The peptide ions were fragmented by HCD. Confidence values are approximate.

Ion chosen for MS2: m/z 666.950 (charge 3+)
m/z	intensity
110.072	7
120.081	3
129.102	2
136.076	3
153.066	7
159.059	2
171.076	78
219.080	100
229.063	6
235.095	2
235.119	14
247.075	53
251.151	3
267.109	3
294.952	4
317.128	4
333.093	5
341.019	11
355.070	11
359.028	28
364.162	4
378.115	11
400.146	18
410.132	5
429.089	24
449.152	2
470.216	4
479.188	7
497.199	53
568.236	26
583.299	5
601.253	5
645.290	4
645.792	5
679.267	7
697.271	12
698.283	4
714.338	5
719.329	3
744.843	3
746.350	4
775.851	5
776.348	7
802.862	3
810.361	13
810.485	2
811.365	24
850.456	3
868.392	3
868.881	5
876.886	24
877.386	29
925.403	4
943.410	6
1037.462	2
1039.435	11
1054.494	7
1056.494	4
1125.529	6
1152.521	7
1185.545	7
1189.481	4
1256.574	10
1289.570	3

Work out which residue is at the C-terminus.
Aspartate, symbol D.

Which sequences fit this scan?
DMMANFHLNDLEAPHED (prob. 0.99)

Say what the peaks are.
y(3) +HED 400.146, y(4) +P 497.199, y(5) +A 568.236, y(7) +LE 810.361, y(9) +ND 1039.435, y(10) +L 1152.521, y(11) +H 1289.570, y(11)++ 645.290, y(13)++ +NF 775.851, y(14)++ +A 811.365, y(15)++ +M 876.886, b(2) +DM 247.075, b(3) +M 378.115, b(4) +A 449.152, b(10) 1189.481, b(15)++ 868.881, y(4)-H2O 479.188, y(6)-H2O 679.267, b(2)-H2O 229.063, a(2) 219.080, internal-PH 235.119, internal-HL 251.151, internal-HE 267.109, internal-MAN 317.128, internal-PHE 364.162, internal-ANFH 470.216, imm. H 110.072, imm. F 120.081, y(11)++ iso1 645.792, y(13)++ iso1 776.348, y(15)++ iso1 877.386

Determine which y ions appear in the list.
y3, y4, y5, y7, y9, y10, y11, y13, y14 and y15.

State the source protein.
Ribosome quality control complex subunit TCF25 (TCF25, Q9BQ70), residues 651 to 667.